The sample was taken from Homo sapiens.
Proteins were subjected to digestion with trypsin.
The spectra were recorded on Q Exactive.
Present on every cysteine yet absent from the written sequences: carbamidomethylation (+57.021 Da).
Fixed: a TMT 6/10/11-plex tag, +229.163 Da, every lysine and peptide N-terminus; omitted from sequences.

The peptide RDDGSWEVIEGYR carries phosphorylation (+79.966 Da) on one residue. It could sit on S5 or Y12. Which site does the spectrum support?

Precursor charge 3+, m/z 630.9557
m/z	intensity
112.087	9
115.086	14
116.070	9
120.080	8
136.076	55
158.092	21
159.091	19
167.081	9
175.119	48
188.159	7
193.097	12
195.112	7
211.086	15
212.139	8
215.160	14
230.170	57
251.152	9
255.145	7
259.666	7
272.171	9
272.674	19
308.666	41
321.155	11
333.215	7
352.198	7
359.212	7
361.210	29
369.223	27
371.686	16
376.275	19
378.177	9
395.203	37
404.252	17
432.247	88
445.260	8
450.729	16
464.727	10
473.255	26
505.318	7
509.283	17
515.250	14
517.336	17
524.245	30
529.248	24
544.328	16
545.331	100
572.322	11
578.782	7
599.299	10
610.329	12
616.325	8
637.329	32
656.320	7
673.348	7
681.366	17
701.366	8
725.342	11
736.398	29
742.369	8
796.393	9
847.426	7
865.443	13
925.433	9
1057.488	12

A fit to y3 at 395.203, y4 at 524.245 and y5 at 637.329 is obtained with S5 and not with Y12. With the modification at S5, the peptide reads RDDGS(ph)WEVIEGYR.

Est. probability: 99%
Fragment matches:
| m/z | ion |
|---|---|
| 112.087 | immonium R-NH3 |
| 136.076 | immonium Y |
| 158.092 | y1-NH3 |
| 159.091 | immonium W |
| 175.119 | y1 |
| 230.170 | tag ion |
| 251.152 | b2^2+ |
| 308.666 | b3^2+ |
| 321.155 | y2-NH3 |
| 371.686 | b5-H3PO4^2+ |
| 378.177 | y3-NH3 |
| 395.203 | y3 |
| 464.727 | b6-H3PO4^2+ |
| 524.245 | y4 |
| 529.248 | b7-H3PO4^2+ |
| 578.782 | b8-H3PO4^2+ |
| 599.299 | b3-NH3 |
| 616.325 | b3 |
| 637.329 | y5 |
| 656.320 | b4-NH3 |
| 673.348 | b4 |
| 736.398 | y6 |
| 742.369 | b5-H3PO4 |
| 847.426 | y7-H2O |
| 865.443 | y7 |
| 1057.488 | b7-H3PO4 |